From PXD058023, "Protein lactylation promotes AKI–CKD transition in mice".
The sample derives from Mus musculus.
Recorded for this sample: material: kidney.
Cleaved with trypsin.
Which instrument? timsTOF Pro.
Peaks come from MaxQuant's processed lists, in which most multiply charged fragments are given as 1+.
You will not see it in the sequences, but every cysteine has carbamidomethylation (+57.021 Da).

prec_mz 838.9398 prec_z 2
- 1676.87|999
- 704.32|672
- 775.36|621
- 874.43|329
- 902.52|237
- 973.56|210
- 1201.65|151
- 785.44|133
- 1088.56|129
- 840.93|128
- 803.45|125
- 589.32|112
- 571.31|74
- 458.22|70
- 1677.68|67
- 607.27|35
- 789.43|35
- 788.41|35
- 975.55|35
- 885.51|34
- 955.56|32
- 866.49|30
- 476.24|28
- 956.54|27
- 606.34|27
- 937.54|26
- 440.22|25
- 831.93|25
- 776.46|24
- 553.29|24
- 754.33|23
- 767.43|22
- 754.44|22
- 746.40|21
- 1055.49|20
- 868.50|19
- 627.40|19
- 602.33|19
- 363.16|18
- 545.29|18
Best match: STSSLLK[+86.0368]VAPSSEER, 0.40
Measured neutral mass: 1675.865 Da
Assignments:
m/z 607.27: y5
m/z 704.32: y6
m/z 775.36: y7
m/z 874.43: y8
m/z 1088.56: y9
m/z 1201.65: y10
m/z 476.24: b5
m/z 589.32: b6
m/z 803.45: b7
m/z 902.52: b8
m/z 973.56: b9
m/z 571.31: b6-H2O
m/z 785.44: b7-H2O
m/z 885.51: b8-NH3
m/z 955.56: b9-H2O
m/z 956.54: b9-NH3
m/z 1676.87: precursor